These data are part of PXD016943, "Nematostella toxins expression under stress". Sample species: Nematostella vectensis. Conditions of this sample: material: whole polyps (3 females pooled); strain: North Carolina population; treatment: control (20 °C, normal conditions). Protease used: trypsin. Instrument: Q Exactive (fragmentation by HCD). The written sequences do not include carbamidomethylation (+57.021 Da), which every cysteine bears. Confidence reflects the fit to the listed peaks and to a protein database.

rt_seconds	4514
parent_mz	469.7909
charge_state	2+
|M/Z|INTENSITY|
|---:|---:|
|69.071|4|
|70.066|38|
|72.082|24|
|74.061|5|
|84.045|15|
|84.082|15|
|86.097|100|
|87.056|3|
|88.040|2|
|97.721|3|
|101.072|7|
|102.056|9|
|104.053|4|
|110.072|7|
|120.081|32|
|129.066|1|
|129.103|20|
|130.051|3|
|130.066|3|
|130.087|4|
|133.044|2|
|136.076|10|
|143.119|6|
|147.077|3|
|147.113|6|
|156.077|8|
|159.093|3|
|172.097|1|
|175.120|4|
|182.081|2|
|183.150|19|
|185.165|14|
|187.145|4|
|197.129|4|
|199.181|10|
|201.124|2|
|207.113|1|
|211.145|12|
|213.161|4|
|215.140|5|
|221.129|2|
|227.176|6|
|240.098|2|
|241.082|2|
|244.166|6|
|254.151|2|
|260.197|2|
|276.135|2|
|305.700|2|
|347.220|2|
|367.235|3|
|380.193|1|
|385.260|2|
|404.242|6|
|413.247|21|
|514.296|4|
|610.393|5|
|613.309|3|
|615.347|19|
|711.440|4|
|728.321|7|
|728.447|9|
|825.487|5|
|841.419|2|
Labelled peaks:
imm. P 70.07
imm. T 74.06
imm. E-H2O 84.05
imm. L/I 86.10
imm. E 102.06
y1 175.12
a2 183.15
int. LT-CO 187.15
int. LT-H2O 197.13
b2 211.15
int. LT 215.14
y3 385.26
y7-H2O++ 404.24
y7++ 413.25
y4 514.30
y5 615.35
y7 825.49
Interpretation: IPLTELPR
Estimated probability: 0.98
Mods: none; Chemical formula: C43H75N11O12; Theoretical neutral mass: 937.5597 Da; Intensity explained: 50%; From protein: NAD-dependent protein deacylase (NEMVEDRAFT_v1g86891, A7RMK8); Protein's organism: Nematostella vectensis; Measured neutral mass: 937.567 Da